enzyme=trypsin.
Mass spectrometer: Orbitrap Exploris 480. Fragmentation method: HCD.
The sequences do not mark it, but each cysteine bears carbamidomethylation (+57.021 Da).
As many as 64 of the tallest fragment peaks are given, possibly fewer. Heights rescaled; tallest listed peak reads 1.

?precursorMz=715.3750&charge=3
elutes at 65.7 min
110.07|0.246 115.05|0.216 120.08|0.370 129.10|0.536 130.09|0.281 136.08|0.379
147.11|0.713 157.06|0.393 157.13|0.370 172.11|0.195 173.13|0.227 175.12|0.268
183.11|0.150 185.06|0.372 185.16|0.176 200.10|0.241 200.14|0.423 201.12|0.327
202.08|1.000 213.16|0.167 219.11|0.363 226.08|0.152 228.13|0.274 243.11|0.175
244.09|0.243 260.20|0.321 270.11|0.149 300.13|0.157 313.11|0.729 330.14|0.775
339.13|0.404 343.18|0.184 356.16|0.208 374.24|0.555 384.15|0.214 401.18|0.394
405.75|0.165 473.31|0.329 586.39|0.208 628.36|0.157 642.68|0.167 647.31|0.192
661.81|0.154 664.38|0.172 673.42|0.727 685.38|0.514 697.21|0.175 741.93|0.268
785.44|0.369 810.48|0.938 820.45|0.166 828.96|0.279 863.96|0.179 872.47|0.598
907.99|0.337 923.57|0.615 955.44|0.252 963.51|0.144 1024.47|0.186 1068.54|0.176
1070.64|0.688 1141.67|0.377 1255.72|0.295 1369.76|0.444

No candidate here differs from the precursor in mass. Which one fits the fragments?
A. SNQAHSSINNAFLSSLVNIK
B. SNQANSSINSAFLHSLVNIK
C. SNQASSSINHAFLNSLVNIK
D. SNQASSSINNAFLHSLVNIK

Answer: D, SNQASSSINNAFLHSLVNIK.

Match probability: 99%
Peak identities:
| m/z | ion |
|---|---|
| 110.07 | imm(H) |
| 120.08 | imm(F) |
| 129.10 | y1-18 |
| 130.09 | y1-17 |
| 147.11 | y1 |
| 172.11 | int QA-28 |
| 173.13 | int SI-28 |
| 183.11 | int SI-18 |
| 185.06 | b2-17 |
| 185.16 | int LV-28 |
| 200.10 | int QA |
| 200.14 | int IN-28 |
| 201.12 | int SI |
| 202.08 | b2 |
| 213.16 | int LV |
| 228.13 | int IN |
| 243.11 | int NQ |
| 260.20 | y2 |
| 300.13 | int NNA |
| 313.11 | b3-17 |
| 330.14 | b3 |
| 374.24 | y3 |
| 384.15 | b4-17 |
| 401.18 | b4 |
| 405.75 | y7(2+) |
| 473.31 | y4 |
| 586.39 | y5 |
| 628.36 | y11(2+) |
| 673.42 | y6 |
| 685.38 | y12(2+) |
| 741.93 | y13(2+) |
| 785.44 | y14(2+) |
| 810.48 | y7 |
| 820.45 | y15-17(2+) |
| 828.96 | y15(2+) |
| 863.96 | y16-17(2+) |
| 872.47 | y16(2+) |
| 907.99 | y17(2+) |
| 923.57 | y8 |
| 963.51 | y18-17(2+) |
| 1070.64 | y9 |
| 1141.67 | y10 |
| 1255.72 | y11 |
| 1369.76 | y12 |